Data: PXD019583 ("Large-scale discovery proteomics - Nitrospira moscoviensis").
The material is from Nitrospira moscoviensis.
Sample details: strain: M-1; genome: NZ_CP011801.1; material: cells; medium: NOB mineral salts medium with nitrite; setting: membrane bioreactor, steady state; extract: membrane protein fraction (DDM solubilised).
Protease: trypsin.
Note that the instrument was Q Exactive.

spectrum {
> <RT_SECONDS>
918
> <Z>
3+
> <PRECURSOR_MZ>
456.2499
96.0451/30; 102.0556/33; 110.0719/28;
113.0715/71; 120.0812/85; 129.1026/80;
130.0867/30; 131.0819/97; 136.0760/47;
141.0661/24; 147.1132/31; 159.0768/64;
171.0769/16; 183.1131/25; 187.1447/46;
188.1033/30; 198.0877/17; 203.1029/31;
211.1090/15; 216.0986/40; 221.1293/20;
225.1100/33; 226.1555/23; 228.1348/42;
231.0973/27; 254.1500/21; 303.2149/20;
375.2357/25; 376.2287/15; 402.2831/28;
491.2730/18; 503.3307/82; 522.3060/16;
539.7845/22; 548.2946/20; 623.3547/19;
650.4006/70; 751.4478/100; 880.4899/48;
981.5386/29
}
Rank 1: GTLNTETFTVRK
Probability correct: 0.99
Modifications: none | Elemental formula: C59H99N17O20 | Matched intensity: 73% | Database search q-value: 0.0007 | Protein: Large ribosomal subunit protein bL19 (rplS, A0A0K2GG95) | Species: Nitrospira moscoviensis | Order not shown by the fragments: G1-T2
Explained peaks:
| m/z | ion |
|---|---|
| 751.4478 | y6 |
| 131.0819 | a2 |
| 120.0812 | imm F |
| 503.3307 | y4 |
| 129.1026 | y1-18 |
| 650.4006 | y5 |
| 159.0768 | b2 |
| 880.4899 | y7 |
| 228.1348 | LN internal |
| 216.0986 | NT internal |
| 102.0556 | imm E |
| 147.1132 | y1 |
| 203.1029 | TE-28 internal |
| 188.1033 | NT-28 internal |
| 130.0867 | y1-17 |
| 981.5386 | y8 |
| 402.2831 | y3 |
| 231.0973 | TE internal |
| 141.0661 | b2-18 |
| 539.7845 | y9-17^2 |
| 254.1500 | b3-18 |
| 303.2149 | y2 |
| 548.2946 | y9^2 |
| 491.2730 | y8^2 |
| 198.0877 | NT-18 internal |
| 376.2287 | y6^2 |